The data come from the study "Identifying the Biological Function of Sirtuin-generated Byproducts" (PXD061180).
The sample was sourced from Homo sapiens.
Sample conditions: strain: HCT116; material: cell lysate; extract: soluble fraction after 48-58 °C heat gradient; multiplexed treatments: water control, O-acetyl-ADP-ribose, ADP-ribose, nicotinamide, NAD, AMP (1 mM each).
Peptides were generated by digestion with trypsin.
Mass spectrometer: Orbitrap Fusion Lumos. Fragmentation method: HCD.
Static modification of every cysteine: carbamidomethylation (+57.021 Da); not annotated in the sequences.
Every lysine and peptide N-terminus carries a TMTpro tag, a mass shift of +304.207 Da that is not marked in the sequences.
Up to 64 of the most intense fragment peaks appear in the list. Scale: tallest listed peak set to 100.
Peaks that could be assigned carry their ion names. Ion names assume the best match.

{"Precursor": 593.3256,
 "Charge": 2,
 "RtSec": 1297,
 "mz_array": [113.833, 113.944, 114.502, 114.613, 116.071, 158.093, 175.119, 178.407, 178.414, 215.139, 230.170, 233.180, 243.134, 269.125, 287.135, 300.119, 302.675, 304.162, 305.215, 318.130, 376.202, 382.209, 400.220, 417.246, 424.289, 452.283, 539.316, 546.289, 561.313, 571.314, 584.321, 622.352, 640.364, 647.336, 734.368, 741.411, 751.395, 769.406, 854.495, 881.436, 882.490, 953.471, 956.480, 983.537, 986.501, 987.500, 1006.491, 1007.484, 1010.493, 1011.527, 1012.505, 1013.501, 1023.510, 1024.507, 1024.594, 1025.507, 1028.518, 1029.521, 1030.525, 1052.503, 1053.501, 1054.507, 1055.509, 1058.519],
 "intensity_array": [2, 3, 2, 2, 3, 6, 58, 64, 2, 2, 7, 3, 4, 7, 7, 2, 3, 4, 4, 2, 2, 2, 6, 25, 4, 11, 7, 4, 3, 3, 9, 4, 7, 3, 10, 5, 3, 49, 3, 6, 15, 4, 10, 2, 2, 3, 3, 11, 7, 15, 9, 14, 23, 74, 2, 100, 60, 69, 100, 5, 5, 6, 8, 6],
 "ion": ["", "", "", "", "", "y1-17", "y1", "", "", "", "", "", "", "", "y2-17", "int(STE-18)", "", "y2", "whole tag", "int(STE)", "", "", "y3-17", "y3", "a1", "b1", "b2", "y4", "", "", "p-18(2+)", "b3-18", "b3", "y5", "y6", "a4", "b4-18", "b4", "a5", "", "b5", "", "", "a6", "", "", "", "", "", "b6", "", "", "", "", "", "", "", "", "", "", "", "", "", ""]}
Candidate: FSTELER - 99%
Theoretical neutral mass: 1184.6362 Da
Precursor mass error: +0.4 ppm
Intensity explained: 29%
Backbone bonds with an ion: 6 of 6
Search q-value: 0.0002
Species: Homo sapiens
Neutral mass: 1184.637 Da
Residues the ladder does not order: none